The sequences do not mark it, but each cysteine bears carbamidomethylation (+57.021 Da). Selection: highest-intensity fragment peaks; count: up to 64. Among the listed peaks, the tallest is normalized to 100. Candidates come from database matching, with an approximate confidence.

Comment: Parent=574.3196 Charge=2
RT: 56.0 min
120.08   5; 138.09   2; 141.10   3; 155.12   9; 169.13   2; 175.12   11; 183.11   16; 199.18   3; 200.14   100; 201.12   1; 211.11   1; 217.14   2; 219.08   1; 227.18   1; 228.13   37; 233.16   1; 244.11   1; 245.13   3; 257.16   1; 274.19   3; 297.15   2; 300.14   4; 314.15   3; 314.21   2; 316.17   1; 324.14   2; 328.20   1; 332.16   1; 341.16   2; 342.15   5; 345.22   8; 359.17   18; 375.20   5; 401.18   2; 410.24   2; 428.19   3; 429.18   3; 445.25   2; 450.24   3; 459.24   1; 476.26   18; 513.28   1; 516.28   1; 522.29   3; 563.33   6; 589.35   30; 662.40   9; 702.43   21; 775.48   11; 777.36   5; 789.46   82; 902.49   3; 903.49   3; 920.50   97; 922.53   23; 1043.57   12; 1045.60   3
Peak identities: 200.14 (a2) | 920.50 (y8) | 789.46 (y7) | 228.13 (b2) | 589.35 (y5) | 702.43 (y6) | 359.17 (b3) | 476.26 (y4) | 183.11 (internal-SL-H2O) | 175.12 (y1) | 345.22 (y3) | 342.15 (b3-NH3) | 314.15 (internal-LMS-H2O) | 428.19 (b4-H2O) | 429.18 (b4-NH3) | 274.19 (y2) | 903.49 (y8-H2O 13C) | 902.49 (y8-H2O) | 199.18 (internal-LL-CO) | 245.13 (internal-LM) | 217.14 (internal-LM-CO) | 341.16 (b3-H2O) | 445.25 (internal-LMSL) | 314.21 (internal-SLL) | 332.16 (internal-LMS) | 211.11 (b2-NH3) | 219.08 (internal-MS) | 227.18 (internal-LL) | 257.16 (y2-NH3) | 201.12 (internal-SL) | 459.24 (y4-NH3) | 328.20 (y3-NH3)
Call: NLMSLLMAVR (very strong)
Formula: C49H90N14O13S2
Error: -0.6 ppm
Explained intensity: 80%

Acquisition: The sample is from Homo sapiens. The proteins underwent trypsin digestion. For these spectra the fragmentation method was HCD.